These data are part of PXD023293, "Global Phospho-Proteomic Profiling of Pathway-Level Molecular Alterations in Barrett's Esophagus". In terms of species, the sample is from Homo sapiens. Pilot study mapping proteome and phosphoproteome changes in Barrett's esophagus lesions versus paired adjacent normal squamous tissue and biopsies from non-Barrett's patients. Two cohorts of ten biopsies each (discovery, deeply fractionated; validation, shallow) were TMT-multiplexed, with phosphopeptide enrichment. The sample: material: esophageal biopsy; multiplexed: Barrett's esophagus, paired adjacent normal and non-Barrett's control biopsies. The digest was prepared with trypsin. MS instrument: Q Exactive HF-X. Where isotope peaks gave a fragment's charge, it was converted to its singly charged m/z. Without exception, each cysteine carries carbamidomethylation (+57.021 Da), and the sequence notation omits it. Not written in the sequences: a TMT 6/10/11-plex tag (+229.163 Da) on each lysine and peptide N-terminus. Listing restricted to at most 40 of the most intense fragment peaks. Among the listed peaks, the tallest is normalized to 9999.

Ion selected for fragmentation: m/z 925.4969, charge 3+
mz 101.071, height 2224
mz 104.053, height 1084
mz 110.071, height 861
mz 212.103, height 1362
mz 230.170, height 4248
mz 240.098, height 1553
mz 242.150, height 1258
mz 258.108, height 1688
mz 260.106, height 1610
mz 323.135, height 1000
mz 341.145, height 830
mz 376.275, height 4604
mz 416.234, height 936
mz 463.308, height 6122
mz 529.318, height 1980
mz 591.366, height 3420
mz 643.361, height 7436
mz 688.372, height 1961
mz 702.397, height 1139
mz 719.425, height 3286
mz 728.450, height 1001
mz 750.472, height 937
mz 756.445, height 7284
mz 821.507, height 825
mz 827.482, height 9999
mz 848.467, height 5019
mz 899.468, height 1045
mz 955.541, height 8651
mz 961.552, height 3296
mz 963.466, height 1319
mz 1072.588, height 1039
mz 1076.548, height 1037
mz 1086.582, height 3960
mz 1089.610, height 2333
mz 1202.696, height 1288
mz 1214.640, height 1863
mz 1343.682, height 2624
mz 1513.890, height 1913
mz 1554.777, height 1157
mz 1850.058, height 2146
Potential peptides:
  DALNLAQMQEQTLQLEQQSK	99%
Modifications: only the fixed ones | Formula: C112[13C]8H202N30[15N]2O40S | Theoretical neutral mass: 2773.4686 Da | Intensity explained: 86%
Annotated peaks: y1 376.275; y2 463.308; y3 591.366; y4 719.425; y5 848.467; y6 961.552; y7 1089.610; y8 1202.696; b2 416.234; b3 529.318; b4 643.361; b5 756.445; b6 827.482; b7 955.541; b8 1086.582; b9 1214.640; b10 1343.682; y4-NH3 702.397; y7-NH3 1072.588; b12-H2O 1554.777; a5 728.450; int. QE-H2O 240.098; int. LQ 242.150; int. QE 258.108; int. QM 260.106; immonium Q 101.071; immonium M 104.053; intact tag 230.170